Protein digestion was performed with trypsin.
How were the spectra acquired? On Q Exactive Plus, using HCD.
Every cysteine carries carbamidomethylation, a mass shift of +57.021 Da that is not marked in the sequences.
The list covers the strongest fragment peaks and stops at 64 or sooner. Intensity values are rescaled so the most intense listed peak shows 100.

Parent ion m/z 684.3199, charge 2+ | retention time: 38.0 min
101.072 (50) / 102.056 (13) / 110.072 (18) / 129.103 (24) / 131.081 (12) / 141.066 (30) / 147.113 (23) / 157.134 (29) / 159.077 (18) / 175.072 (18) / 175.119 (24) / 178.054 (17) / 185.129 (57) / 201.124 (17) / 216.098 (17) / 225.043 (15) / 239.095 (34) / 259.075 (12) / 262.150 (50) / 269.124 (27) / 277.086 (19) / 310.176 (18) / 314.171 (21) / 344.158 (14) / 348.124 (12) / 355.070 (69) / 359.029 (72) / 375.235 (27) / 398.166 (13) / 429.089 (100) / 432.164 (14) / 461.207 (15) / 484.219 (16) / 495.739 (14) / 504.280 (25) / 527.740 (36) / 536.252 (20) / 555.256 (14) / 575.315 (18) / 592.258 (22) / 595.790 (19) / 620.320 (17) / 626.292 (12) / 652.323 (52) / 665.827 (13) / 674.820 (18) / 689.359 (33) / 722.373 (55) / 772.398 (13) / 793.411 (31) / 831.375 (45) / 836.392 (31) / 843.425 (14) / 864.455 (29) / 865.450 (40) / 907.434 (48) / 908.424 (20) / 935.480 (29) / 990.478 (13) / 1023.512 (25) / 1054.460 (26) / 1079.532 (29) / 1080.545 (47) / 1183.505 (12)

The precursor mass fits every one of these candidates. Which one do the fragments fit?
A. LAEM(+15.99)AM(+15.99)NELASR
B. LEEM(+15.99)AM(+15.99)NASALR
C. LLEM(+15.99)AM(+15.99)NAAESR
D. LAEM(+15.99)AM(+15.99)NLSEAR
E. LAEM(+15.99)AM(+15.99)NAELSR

LAEM(+15.99)AM(+15.99)NAELSR (E). Matched b and y ion counts: 13 for A, 1 for B, 2 for C, 12 for D and 15 for E.

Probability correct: 99%
Marked peaks:
y(1)	175.119
y(2)	262.150
y(3)	375.235
y(4)	504.280
y(5)	575.315
y(6)	689.359
y(7)	836.392
y(8)	907.434
y(9)	1054.460
y(9) 2+	527.740
y(10)	1183.505
y(10) 2+	592.258
b(2)	185.129
b(3)	314.171
b(4)	461.207
y(7)-CH4SO	772.398
y(9)-CH4SO 2+	495.739
a(2)	157.134
precursor-CH4SO 2+	652.323
int(AEM(+15.99))	348.124
imm. E	102.056